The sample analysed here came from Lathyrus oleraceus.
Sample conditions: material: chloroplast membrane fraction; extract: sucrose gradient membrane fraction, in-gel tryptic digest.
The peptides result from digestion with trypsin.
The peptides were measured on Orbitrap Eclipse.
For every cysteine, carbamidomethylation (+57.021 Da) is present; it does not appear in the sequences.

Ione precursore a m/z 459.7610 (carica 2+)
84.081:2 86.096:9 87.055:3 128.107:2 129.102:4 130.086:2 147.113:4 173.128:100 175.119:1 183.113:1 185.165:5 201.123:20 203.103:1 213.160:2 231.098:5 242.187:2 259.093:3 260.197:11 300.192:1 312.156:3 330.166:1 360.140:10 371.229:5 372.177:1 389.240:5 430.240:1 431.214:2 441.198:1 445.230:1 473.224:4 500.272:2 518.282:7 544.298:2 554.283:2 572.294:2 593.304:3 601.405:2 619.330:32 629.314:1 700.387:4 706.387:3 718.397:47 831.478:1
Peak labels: 84.081: immonium K-NH3 | 86.096: immonium L/I | 129.102: y1-H2O | 130.086: y1-NH3 | 147.113: y1 | 173.128: a2 | 183.113: b2-H2O | 185.165: LV-CO internal | 201.123: b2 | 203.103: TE-CO internal | 213.160: LV internal | 231.098: TE internal | 242.187: y2-H2O | 259.093: EE internal | 260.197: y2 | 300.192: b3 | 312.156: VTE-H2O internal | 330.166: VTE internal | 360.140: TEE internal | 371.229: y3-H2O | 372.177: EEL internal | 389.240: y3 | 473.224: TEEL internal | 500.272: y4-H2O | 518.282: y4 | 619.330: y5 | 700.387: y6-H2O | 718.397: y6 | 831.478: y7
Suggested sequence: SLVTEELK (secure)
Calculated mass: 917.5070 Da
Mass error: +0.5 ppm
Backbone bonds with an ion: 7 of 7
Precursor neutral mass: 917.507 Da